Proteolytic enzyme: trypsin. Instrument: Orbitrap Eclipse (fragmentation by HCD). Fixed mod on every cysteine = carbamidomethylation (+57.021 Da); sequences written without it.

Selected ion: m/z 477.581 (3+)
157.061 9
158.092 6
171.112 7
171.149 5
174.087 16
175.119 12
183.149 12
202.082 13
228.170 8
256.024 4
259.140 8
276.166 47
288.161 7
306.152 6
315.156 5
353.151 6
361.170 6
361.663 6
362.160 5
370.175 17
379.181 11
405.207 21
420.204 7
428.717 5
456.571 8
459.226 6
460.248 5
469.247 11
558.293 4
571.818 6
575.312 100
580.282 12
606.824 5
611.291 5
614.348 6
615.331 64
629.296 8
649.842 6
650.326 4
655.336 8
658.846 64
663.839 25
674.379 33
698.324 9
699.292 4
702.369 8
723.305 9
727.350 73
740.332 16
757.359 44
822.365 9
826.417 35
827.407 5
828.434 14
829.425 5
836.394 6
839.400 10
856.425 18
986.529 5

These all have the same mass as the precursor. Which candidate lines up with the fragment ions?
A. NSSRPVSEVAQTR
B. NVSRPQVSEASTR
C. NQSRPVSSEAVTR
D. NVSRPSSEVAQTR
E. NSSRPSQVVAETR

(E)

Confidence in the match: high
Identified fragments: 158.09 is y1-NH3, 171.11 is internal VA, 174.09 is a2, 175.12 is y1, 202.08 is b2, 259.14 is y2-NH3, 276.17 is y2, 288.16 is y5^2, 306.15 is b6-H2O^2, 315.16 is b6^2, 370.18 is b7-H2O^2, 379.18 is b7^2, 405.21 is y3, 420.20 is b8-NH3^2, 428.72 is b8^2, 459.23 is y4-NH3, 469.25 is b9-H2O^2, 558.29 is y5-NH3, 571.82 is y10^2, 575.31 is y5, 606.82 is y11-NH3^2, 611.29 is b6-H2O, 615.33 is y11^2, 629.30 is b6, 649.84 is y12-H2O^2, 650.33 is y12-NH3^2, 658.85 is y12^2, 674.38 is y6, 740.33 is b7-NH3, 757.36 is b7, 828.43 is a8, 839.40 is b8-NH3, 856.43 is b8, 986.53 is y9